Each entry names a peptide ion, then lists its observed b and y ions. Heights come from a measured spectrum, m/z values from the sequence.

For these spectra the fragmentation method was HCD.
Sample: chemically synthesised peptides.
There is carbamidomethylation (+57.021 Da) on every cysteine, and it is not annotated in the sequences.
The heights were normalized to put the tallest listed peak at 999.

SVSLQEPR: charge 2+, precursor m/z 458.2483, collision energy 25
187.108	290	b2
265.140	20	y4^2
272.172	100	y2
274.140	70	b3
321.682	10	y5^2
365.198	50	y6^2
401.214	70	y3
529.273	270	y4
642.357	100	y5
729.389	999	y6

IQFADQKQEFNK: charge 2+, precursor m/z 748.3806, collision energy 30
147.113	120	y1
242.150	999	b2
261.156	220	y2
389.218	220	b3
408.224	140	y3
460.255	40	b4
461.243	30	y7^2
518.757	30	y8^2
537.267	130	y4
554.275	80	y9^2
575.282	60	b5
627.809	569	y10^2
665.325	170	y5
675.328	40	b11^2
691.839	240	y11^2
703.341	40	b6
793.420	160	y6
831.436	10	b7
921.479	190	y7
959.495	60	b8
1036.506	280	y8
1088.537	80	b9
1107.543	400	y9
1235.605	50	b10
1254.611	809	y10
1349.648	30	b11
1382.670	10	y11

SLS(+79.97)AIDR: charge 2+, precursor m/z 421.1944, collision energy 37
175.119	999	y1
201.123	100	b2
290.146	320	y2
368.122	10	b3
403.230	679	y3
474.267	390	y4

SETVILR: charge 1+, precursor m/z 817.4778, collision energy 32
175.119	929	y1
217.082	150	b2
288.203	140	y2
318.130	679	b3
401.287	70	y3
417.198	999	b4
500.355	100	y4
530.282	320	b5
601.403	789	y5

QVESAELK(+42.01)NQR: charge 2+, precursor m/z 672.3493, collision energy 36
175.119	170	y1
228.134	130	b2
303.178	110	y2
357.177	50	b3
417.220	250	y3
587.326	360	y4
700.410	539	y5
829.453	470	y6
900.490	420	y7
987.522	729	y8
1116.564	999	y9
1215.633	130	y10

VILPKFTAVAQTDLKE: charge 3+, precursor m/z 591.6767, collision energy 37
148.060	100	y1
213.160	999	b2
276.155	639	y2
303.161	10	y5^2
326.244	80	b3
367.190	10	y6^2
389.239	410	y3
435.776	10	b8^2
504.266	150	y4
605.314	340	y5
675.867	60	y12^2
698.460	30	b6
724.393	90	y13^2
733.373	140	y6
780.935	30	y14^2
799.508	70	b7
804.410	380	y7
870.545	230	b8
903.478	90	y8
969.613	30	b9
974.515	80	y9
1040.650	10	b10
1075.563	110	y10
1222.631	120	y11
1350.726	40	y12

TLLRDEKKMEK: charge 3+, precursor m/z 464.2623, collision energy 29
147.113	210	y1
215.139	90	b2
332.197	80	y5^2
396.718	230	y6^2
407.196	90	y3
532.282	40	y8^2
535.291	160	y4
558.316	70	b9^2
588.824	999	y9^2
599.351	549	b5
622.837	190	b10^2
645.366	360	y10^2
728.394	110	b6
856.489	100	b7

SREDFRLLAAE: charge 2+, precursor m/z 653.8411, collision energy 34
148.060	250	y1
219.098	320	y2
244.140	90	b2
290.135	70	y3
318.143	20	b5^2
373.183	60	b3
396.193	230	b6^2
403.219	20	y4
452.735	70	b7^2
488.210	999	b4
509.277	190	b8^2
544.796	190	b9^2
580.315	280	b10^2
610.325	60	y10^2
635.278	80	b5
672.404	80	y6
819.472	849	y7
934.499	140	y8
1063.542	240	y9